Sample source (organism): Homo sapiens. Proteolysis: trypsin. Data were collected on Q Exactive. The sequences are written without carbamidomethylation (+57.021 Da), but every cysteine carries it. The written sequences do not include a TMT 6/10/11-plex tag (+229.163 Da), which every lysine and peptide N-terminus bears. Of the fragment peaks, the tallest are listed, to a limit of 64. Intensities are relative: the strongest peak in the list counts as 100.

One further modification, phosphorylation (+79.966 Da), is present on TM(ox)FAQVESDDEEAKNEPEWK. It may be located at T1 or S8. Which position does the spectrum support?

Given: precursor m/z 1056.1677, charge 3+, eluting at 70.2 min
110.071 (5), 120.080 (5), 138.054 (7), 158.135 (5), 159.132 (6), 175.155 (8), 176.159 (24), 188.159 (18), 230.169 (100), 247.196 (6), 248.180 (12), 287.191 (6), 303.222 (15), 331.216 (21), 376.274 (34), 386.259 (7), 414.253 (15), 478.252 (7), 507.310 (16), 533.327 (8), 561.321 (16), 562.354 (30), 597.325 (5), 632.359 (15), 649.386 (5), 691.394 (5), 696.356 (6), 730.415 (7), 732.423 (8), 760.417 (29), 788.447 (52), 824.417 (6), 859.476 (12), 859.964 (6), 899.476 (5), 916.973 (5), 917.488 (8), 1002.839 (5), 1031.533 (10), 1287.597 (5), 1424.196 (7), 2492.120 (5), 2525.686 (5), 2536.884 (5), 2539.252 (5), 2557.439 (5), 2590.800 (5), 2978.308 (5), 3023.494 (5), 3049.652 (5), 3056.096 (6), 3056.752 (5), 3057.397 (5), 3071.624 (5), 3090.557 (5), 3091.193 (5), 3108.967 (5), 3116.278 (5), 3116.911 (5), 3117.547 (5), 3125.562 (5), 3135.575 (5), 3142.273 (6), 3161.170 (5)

The site is S8, that is, TM(ox)FAQVES(ph)DDEEAKNEPEWK. Modification at S8 explains b1 at 331.216, b2 at 478.252 and b4 at 696.356; modification at T1 does not.

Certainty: 99%
Peak labels:
F immonium: 120.080
intact tag: 230.169
a1: 303.222
b1: 331.216
y1: 376.274
b2-CH4SO: 414.253
b2: 478.252
b3-CH4SO: 561.321
y2: 562.354
a3: 597.325
b4-CH4SO: 632.359
y3: 691.394
b4: 696.356
y8++: 730.415
b5-CH4SO: 760.417
y4: 788.447
b5: 824.417
y5-H2O: 899.476
y11++: 916.973
y5: 917.488
y6: 1031.533